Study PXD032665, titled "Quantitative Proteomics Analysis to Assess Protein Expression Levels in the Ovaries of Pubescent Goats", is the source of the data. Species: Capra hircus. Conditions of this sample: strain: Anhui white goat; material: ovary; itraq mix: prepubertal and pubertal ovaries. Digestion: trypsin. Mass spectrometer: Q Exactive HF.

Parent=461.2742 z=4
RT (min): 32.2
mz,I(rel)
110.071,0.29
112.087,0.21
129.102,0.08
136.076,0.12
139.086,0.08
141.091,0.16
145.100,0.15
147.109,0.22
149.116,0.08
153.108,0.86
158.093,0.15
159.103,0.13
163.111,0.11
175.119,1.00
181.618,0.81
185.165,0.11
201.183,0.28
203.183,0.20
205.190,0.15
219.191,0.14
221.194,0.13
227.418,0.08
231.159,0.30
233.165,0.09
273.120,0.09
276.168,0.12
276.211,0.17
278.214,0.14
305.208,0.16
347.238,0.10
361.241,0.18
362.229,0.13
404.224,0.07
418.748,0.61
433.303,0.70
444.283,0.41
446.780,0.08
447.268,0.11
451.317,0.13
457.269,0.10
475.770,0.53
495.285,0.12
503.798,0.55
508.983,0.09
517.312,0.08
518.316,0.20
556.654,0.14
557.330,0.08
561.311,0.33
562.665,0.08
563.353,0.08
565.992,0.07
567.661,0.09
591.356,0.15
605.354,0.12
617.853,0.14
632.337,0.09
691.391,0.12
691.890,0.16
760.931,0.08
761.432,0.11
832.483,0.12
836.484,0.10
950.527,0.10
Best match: [iTRAQ8plex]-RFIDNLK[iTRAQ8plex]D[Carbamidomethyl]R
Estimated probability: 70%
Not ruled out: another sequence or form (confidence 30%)
Precursor neutral mass: 1841.068 Da
Fragment assignments:
mz,ion
175.119,y1
418.748,b4²⁺
503.798,y5²⁺
475.770,b5²⁺
561.311,y6²⁺
231.159,b1²⁺
112.087,R-NH3 immonium
361.241,b3²⁺
691.890,y8²⁺ isotope
158.093,y1-NH3
591.356,b2-NH3
556.654,b8³⁺
617.853,y7²⁺
495.285,y5-NH3²⁺
832.483,int NLK[iTRAQ8plex]D[Carbamidomethyl]
691.391,y8²⁺
950.527,b5
836.484,b4
446.780,y4²⁺